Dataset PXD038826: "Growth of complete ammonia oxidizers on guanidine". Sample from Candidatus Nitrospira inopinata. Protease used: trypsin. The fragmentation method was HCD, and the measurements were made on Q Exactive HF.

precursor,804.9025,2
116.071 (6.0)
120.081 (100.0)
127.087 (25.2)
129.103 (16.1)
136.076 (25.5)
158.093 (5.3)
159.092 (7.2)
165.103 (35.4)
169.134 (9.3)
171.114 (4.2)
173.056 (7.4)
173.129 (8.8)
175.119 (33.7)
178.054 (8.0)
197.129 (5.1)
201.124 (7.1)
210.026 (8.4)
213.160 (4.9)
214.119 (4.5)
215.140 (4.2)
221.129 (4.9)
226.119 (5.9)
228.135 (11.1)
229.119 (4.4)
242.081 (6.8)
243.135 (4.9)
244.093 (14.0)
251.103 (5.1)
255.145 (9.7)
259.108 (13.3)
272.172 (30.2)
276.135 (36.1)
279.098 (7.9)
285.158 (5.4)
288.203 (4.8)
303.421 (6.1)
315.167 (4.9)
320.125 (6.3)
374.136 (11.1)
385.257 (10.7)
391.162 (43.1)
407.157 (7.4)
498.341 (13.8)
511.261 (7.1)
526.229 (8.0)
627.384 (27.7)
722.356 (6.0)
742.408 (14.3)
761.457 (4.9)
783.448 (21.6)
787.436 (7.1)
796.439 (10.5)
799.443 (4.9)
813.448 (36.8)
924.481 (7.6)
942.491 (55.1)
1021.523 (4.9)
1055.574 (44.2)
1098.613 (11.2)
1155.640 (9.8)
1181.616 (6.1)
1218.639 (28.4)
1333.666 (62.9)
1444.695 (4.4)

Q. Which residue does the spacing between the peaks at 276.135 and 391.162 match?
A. Here the gap is 115.027, a match for aspartate (D) with its residue mass of 115.027.

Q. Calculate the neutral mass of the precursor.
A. 1607.790 Da, the result of (m/z minus 1.00728) times 2.

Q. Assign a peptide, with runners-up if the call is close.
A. FQDYLEADELLPR (prob. 0.99)

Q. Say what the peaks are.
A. y1 +R 175.119; y2 +P 272.172; y3 +L 385.257; y4 +L 498.341; y5 +E 627.384; y6 +D 742.408; y7 +A 813.448; y8 +E 942.491; y9 +L 1055.574; y10 +Y 1218.639; y11 +D 1333.666; b2 +FQ 276.135; b3 +D 391.162; y1-NH3 158.093; y2-NH3 255.145; y8-H2O 924.481; y12-NH3 1444.695; y12-H2O^2 722.356; b2-NH3 259.108; b3-NH3 374.136; int LE-CO 215.140; int LE 243.135; int QD 244.093; int DY-CO 251.103; int DY 279.098; int QDY 407.157; imm. F 120.081; imm. Y 136.076

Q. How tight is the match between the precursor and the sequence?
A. Theoretical m/z 804.8988; mass error +4.5 ppm.

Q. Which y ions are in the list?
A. y1, y2, y3, y4, y5, y6, y7, y8, y9, y10 and y11.